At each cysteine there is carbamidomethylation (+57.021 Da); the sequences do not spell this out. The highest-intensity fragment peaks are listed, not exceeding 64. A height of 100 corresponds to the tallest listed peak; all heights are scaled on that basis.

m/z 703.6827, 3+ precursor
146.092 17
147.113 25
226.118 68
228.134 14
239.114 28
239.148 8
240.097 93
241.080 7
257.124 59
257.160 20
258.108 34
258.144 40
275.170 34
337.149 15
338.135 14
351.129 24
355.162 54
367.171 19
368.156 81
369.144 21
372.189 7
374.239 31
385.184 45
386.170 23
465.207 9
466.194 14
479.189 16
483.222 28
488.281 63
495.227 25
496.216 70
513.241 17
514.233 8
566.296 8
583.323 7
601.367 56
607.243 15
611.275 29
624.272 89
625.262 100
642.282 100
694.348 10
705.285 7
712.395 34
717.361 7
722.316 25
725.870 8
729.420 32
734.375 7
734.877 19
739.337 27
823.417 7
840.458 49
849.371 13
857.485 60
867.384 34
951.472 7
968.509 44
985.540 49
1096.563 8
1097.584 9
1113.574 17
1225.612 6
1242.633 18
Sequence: QQQQEPQEQQQQLNVQK
Chance of being right: 0.99
Modified residues: none; Elemental formula: C86H141N29O33; Calculated monoisotopic mass: 2108.0247 Da; Matched intensity: 85%; Bond coverage: 14 of 16; From protein: HAD-superfamily hydrolase (SMACR_05609, A0A8S8ZQK8); Position in protein: 44-60; Organism: Sordaria macrospora; Measured neutral mass: 2108.026 Da; Order not shown by the fragments: E8-Q9
Fragment matches:
* 147.11 = y1+
* 226.12 = internal-PQ
* 228.13 = internal-LN
* 239.11 = b2-H2O+
* 240.10 = b2-NH3+
* 257.12 = b2+
* 257.16 = y2-H2O+
* 258.11 = internal-QE
* 258.14 = y2-NH3+
* 275.17 = y2+
* 337.15 = internal-QEP-H2O
* 355.16 = internal-QEP
* 367.17 = b3-H2O+
* 368.16 = b3-NH3+
* 374.24 = y3+
* 385.18 = b3+
* 483.22 = internal-QQEP
* 488.28 = y4+
* 495.23 = b4-H2O+
* 496.22 = b4-NH3+
* 513.24 = b4+
* 601.37 = y5+
* 611.28 = internal-PQEQQ
* 624.27 = b5-H2O+
* 625.26 = b5-NH3+
* 642.28 = b5+
* 712.40 = y6-NH3+
* 722.32 = b6-NH3+
* 725.87 = y12-NH3++
* 729.42 = y6+
* 734.38 = y12++
* 739.34 = b6+
* 840.46 = y7-NH3+
* 849.37 = b7-H2O+
* 857.49 = y7+
* 867.38 = b7+
* 968.51 = y8-NH3+
* 985.54 = y8+
* 1096.56 = y9-NH3+
* 1225.61 = y10-NH3+
* 1242.63 = y10+

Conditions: Sample origin: Sordaria macrospora. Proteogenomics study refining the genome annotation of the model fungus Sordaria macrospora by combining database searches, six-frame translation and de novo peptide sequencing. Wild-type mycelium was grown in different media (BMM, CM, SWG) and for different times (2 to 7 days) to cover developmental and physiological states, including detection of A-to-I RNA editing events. Recorded for this sample: strain: R19027 (wild type); genotype: wild type; genome: PRJNA391581; material: mycelium; time: 7 days; medium: BMM liquid medium; method: trypsin digestion, pH 8. enzyme=trypsin.